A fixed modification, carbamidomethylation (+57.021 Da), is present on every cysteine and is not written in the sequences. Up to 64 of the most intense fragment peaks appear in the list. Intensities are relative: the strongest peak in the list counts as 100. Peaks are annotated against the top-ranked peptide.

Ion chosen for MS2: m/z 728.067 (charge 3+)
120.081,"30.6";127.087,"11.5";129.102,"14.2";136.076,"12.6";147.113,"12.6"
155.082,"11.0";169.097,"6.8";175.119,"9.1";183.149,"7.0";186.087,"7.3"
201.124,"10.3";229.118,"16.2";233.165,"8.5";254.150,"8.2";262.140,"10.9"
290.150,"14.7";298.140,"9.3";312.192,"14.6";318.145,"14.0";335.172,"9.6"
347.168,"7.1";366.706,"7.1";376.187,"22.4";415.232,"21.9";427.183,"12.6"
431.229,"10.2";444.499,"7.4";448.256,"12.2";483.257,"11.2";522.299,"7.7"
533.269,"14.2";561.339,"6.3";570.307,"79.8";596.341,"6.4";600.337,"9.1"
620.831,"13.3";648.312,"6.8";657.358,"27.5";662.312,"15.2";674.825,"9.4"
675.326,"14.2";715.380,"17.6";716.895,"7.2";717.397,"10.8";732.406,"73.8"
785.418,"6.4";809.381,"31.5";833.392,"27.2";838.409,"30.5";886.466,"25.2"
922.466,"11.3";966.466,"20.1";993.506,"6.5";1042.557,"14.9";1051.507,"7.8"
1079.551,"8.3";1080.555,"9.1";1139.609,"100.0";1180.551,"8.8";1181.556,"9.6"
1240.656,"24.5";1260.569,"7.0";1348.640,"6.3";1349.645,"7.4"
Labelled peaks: 147.113 [y1+]; 262.140 [y2+]; 600.337 [y5+]; 657.358 [y6+]; 785.418 [y7+]; 886.466 [y8+]; 1042.557 [y10+]; 1139.609 [y11+]; 570.307 [y11++]; 1240.656 [y12+]; 620.831 [y12++]; 335.172 [b2+]; 448.256 [b3+]; 561.339 [b4+]; 732.406 [b6+]; 366.706 [b6++]; 415.232 [b7++]; 522.299 [b9++]; 129.102 [y1-H2O+]; 716.895 [y14-H2O++]; 318.145 [b2-NH3+]; 431.229 [b3-NH3+]; 715.380 [b6-NH3+]; 127.087 [int. PG-CO]; 155.082 [int. PG]; 186.087 [int. QG]; 201.124 [int. VT]; 229.118 [int. ID]; 254.150 [int. PGV]; 312.192 [int. PLT]; 483.257 [int. PGVTQ]; 136.076 [imm Y]; 717.397 [y14-H2O++ isotope]
Match: [Carbamyl]-KYILGNPLTPGVTQGPQIDK
Certainty: 0.99
Theoretical neutral mass: 2181.1794 Da
Matched intensity: 62%
Backbone bonds with an ion: 14 of 19
Protein: Aldehyde dehydrogenase 1A1 (ALDH1A1, P00352)
Residues whose order the peaks leave open: K1-Y2, G5-N6, G11-V12, P16-I18

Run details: The origin of the sample is Homo sapiens. Conditions of this sample: clinical group: histologically normal; time: adult; material: adrenal gland; extract: SDS-PAGE gel protein fractionation; method: gel fractionation, LTQ Orbitrap Velos; fraction: 06. Digestion protease: trypsin. MS/MS fragmentation: HCD.